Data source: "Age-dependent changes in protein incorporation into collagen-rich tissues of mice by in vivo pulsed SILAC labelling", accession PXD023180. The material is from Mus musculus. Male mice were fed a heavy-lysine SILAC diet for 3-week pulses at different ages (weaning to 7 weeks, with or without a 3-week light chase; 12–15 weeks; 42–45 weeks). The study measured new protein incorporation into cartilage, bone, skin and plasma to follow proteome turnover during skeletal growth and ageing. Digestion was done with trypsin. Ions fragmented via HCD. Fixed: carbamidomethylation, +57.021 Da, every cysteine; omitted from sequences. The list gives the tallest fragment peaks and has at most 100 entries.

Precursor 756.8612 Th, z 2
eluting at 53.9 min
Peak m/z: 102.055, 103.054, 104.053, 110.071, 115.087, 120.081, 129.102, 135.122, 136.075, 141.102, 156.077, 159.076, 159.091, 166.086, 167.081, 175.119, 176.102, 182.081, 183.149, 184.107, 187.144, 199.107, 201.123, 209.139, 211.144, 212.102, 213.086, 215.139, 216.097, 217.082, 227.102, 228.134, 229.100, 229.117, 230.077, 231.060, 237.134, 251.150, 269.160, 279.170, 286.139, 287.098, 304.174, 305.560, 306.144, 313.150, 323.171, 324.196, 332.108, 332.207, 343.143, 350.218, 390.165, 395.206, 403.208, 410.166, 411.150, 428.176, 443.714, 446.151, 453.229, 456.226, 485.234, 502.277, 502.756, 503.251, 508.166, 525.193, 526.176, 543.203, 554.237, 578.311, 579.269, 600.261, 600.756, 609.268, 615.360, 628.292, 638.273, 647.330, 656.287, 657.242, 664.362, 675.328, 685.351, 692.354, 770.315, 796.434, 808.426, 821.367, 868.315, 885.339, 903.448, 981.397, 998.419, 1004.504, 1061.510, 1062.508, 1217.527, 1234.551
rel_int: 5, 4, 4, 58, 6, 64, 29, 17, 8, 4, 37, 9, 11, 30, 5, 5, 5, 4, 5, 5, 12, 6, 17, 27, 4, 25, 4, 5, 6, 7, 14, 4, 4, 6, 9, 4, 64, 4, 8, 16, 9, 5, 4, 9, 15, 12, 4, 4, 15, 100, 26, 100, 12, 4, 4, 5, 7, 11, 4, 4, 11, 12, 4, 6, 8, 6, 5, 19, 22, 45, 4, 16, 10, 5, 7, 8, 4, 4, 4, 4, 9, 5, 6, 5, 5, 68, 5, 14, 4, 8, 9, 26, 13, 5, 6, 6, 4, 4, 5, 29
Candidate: HVIPMNPNTDDLF
Certainty: very high
Theoretical neutral mass: 1511.7079 Da
Error: -0.0 ppm
Bond coverage: 9 of 12
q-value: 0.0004
Measured neutral mass: 1511.708 Da
Order not shown by the fragments: H1-V2, P4-M5
Ions assigned:
| m/z | ion |
|---|---|
| 104.05 | imm(M) |
| 110.07 | imm(H) |
| 120.08 | imm(F) |
| 166.09 | y1+ |
| 183.15 | internal IP-CO |
| 184.11 | internal NP-CO |
| 201.12 | internal DL-CO |
| 209.14 | a2+ |
| 211.14 | internal IP |
| 212.10 | internal NP |
| 216.10 | internal NT |
| 217.08 | internal TD |
| 229.10 | internal PM |
| 229.12 | internal DL |
| 231.06 | internal DD |
| 237.13 | b2+ |
| 279.17 | y2+ |
| 313.15 | internal PNT |
| 332.11 | internal TDD |
| 332.21 | b3-H2O+ |
| 343.14 | internal PMN |
| 350.22 | b3+ |
| 395.21 | b7++ |
| 428.18 | internal PNTD |
| 443.71 | b8-NH3++ |
| 446.15 | internal NTDD |
| 456.23 | internal IPMN |
| 502.76 | b9++ |
| 543.20 | internal PNTDD |
| 554.24 | internal PMNPN |
| 578.31 | b5+ |
| 609.27 | b11-NH3++ |
| 656.29 | internal PNTDDL |
| 664.36 | a6+ |
| 675.33 | b6-NH3+ |
| 692.35 | b6+ |
| 821.37 | y7+ |
| 903.45 | b8+ |
| 1004.50 | b9+ |
| 1217.53 | b11-NH3+ |
| 1234.55 | b11+ |